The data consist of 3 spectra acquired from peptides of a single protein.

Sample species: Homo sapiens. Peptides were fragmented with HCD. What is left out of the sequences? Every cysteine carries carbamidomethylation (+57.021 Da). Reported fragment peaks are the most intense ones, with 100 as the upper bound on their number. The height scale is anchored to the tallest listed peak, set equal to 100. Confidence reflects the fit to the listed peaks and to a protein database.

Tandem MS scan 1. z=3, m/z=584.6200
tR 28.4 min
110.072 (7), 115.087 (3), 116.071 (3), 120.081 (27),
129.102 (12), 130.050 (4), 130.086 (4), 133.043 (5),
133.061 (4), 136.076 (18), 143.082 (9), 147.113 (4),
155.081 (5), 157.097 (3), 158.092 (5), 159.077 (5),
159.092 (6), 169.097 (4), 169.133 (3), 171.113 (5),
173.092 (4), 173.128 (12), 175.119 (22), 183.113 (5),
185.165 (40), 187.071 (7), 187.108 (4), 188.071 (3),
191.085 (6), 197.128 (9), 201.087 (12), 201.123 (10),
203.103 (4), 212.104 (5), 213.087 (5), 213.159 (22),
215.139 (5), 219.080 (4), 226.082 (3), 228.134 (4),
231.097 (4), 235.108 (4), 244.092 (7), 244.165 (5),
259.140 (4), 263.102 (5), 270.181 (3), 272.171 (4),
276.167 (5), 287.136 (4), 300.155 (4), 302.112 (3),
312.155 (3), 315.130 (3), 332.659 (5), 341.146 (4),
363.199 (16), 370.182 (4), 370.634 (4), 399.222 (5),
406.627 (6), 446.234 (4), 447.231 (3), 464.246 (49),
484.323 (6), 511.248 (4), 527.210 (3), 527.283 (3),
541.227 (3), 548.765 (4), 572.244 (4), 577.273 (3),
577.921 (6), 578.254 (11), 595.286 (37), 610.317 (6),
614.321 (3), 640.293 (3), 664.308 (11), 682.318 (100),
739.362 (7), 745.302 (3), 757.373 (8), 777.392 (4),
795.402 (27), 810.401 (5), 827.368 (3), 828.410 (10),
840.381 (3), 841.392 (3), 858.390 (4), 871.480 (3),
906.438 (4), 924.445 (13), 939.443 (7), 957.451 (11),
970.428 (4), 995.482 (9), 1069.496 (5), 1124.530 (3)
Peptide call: VLGEGATEAEISMTSTR
Probability: 99%
Annotated peaks: 155.081 [int. AT-H2O], 158.092 [y_1-NH3], 159.077 [int. GE-CO], 171.113 [int. LG], 173.092 [int. AT], 173.128 [int. IS-CO], 175.119 [y_1], 183.113 [int. IS-H2O], 185.165 [a_2], 187.071 [int. GE], 191.085 [int. SM-CO], 201.087 [int. EA], 201.123 [int. IS], 203.103 [int. TE-CO], 213.087 [int. TE-H2O], 213.159 [b_2], 219.080 [int. SM], 226.082 [int. GEG-H2O], 231.097 [int. TE], 244.092 [int. GEG], 259.140 [y_2-NH3], 270.181 [b_3], 276.167 [y_2], 300.155 [int. LGE], 315.130 [int. GEGA], 332.659 [y_6-H2O++], 363.199 [y_3], 399.222 [b_4], 446.234 [y_4-H2O], 464.246 [y_4], 527.283 [b_6], 577.273 [y_5-H2O], 578.254 [y_5-NH3], 595.286 [y_5], 610.317 [b_7-H2O], 640.293 [y_12-NH3++], 664.308 [y_6-H2O], 682.318 [y_6], 739.362 [b_8-H2O], 757.373 [b_8], 777.392 [y_7-H2O], 795.402 [y_7], 810.401 [b_9-H2O], 828.410 [b_9], 906.438 [y_8-H2O], 924.445 [y_8], 939.443 [b_10-H2O], 957.451 [b_10], 995.482 [y_9], 1124.530 [y_10]

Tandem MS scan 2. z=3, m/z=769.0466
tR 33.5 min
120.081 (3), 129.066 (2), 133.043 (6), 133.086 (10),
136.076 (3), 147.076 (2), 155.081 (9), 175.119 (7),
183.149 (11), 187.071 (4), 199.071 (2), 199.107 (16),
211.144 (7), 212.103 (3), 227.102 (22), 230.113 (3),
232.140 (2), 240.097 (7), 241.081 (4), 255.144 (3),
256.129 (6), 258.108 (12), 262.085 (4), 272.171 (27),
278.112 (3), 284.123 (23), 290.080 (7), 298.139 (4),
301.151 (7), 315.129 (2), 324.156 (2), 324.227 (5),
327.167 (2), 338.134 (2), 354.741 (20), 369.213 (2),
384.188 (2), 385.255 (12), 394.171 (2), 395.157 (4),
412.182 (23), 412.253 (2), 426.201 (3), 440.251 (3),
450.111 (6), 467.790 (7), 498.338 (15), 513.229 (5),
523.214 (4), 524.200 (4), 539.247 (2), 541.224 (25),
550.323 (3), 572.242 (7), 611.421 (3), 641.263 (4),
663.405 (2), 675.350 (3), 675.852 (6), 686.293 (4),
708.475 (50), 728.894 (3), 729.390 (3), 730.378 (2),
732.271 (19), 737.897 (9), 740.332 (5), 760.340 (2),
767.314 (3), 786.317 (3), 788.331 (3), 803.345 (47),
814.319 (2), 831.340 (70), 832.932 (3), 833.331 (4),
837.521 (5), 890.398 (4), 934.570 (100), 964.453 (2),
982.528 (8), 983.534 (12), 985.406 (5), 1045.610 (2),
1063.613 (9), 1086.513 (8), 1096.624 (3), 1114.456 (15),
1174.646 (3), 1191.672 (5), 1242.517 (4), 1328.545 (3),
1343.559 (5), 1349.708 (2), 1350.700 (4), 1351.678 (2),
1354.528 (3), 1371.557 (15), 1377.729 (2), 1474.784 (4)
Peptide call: (carb)-ADRGECVPGEQEPEPILIPR
Probability: 99%
Annotated peaks: 133.043 [C(cam) immonium], 155.081 [int. PG], 175.119 [y_1], 183.149 [int. PI-CO], 187.071 [int. GE], 199.107 [int. EP-CO], 211.144 [int. PI], 227.102 [int. EP], 230.113 [int. EQ-CO], 240.097 [int. EQ-H2O], 255.144 [y_2-NH3], 258.108 [int. EQ], 262.085 [int. EC-CO], 272.171 [y_2], 278.112 [b_5-NH3++], 284.123 [int. PGE], 290.080 [int. EC], 315.129 [int. GEQ], 324.156 [int. PEP], 324.227 [int. PIL], 354.741 [y_6++], 385.255 [y_3], 412.182 [int. PGEQ], 467.790 [y_8++], 498.338 [y_4], 541.224 [int. PGEQE], 550.323 [int. PEPIL], 572.242 [b_5], 611.421 [y_5], 663.405 [int. PEPILI], 708.475 [y_6], 728.894 [y_13-H2O++], 729.390 [y_13-NH3++], 732.271 [b_6], 737.897 [y_13++], 803.345 [a_7], 814.319 [b_7-NH3], 831.340 [b_7], 837.521 [y_7], 934.570 [y_8], 985.406 [b_9], 1045.610 [y_9-H2O], 1063.613 [y_9], 1114.456 [b_10], 1174.646 [y_10-NH3], 1191.672 [y_10], 1242.517 [b_11], 1343.559 [a_12], 1354.528 [b_12-NH3], 1371.557 [b_12], 1377.729 [y_12], 1474.784 [y_13]

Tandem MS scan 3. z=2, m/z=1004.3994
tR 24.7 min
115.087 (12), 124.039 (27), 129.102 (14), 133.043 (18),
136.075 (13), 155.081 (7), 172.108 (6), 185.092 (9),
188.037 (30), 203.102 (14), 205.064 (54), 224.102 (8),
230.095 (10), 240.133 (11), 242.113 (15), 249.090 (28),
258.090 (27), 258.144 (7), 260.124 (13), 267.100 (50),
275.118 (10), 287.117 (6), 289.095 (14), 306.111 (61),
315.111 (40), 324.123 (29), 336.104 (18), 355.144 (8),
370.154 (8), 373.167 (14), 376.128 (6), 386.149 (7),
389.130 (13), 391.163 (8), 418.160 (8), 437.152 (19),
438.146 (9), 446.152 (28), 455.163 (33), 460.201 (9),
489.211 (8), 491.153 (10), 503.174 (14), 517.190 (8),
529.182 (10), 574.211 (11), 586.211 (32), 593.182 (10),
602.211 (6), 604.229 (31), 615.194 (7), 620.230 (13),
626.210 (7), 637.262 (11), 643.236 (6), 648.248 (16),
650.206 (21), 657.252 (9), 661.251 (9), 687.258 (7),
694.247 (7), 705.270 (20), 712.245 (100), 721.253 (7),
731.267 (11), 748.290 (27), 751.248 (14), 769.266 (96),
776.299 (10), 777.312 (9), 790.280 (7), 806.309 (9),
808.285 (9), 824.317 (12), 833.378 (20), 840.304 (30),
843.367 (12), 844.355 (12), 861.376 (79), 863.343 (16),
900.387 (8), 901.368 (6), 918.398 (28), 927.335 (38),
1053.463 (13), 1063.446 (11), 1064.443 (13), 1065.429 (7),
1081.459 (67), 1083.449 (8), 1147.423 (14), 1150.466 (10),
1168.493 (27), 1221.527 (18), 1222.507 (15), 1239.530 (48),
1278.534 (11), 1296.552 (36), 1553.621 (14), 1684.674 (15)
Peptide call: KEDSCQLGYSAGPCMGM(ox)T
Probability: 99%
Annotated peaks: 133.043 [C(cam) immonium], 136.075 [Y immonium], 155.081 [int. GP], 203.102 [y_2-CH4SO], 205.064 [int. GM(ox)], 230.095 [int. PC-CO], 240.133 [b_2-H2O], 249.090 [y_2-H2O], 258.090 [int. PC], 258.144 [b_2], 260.124 [y_3-CH4SO], 267.100 [y_2], 289.095 [int. CQ], 306.111 [y_3-H2O], 315.111 [int. GPC], 324.123 [y_3], 336.104 [int. MGM(ox)], 373.167 [b_3], 376.128 [int. SCQ], 386.149 [int. AGPC], 389.130 [int. PCM], 391.163 [y_4-CH4SO], 437.152 [y_4-H2O], 446.152 [int. GPCM], 455.163 [y_4], 460.201 [b_4], 489.211 [int. SCQL], 491.153 [int. DSCQ], 593.182 [int. PCMGM(ox)], 615.194 [y_5], 620.230 [b_5], 648.248 [y_6-CH4SO], 705.270 [y_7-CH4SO], 712.245 [y_6], 731.267 [b_6-NH3], 748.290 [b_6], 769.266 [y_7], 833.378 [a_7], 840.304 [y_8], 843.367 [b_7-H2O], 844.355 [b_7-NH3], 861.376 [b_7], 900.387 [b_8-H2O], 901.368 [b_8-NH3], 918.398 [b_8], 927.335 [y_9], 1053.463 [a_9], 1063.446 [b_9-H2O], 1064.443 [b_9-NH3], 1081.459 [b_9], 1147.423 [y_11], 1168.493 [b_10], 1221.527 [b_11-H2O], 1222.507 [b_11-NH3], 1239.530 [b_11], 1278.534 [b_12-H2O], 1296.552 [b_12], 1553.621 [b_14], 1684.674 [b_15]

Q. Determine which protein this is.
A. Protein AMBP (AMBP, P02760).

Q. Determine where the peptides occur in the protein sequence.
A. VLGEGATEAEISMTSTR (69-85), ADRGECVPGEQEPEPILIPR (183-202), KEDSCQLGYSAGPCMGMT (227-244).

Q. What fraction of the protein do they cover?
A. Covered: 55 of 352 residues = 16%.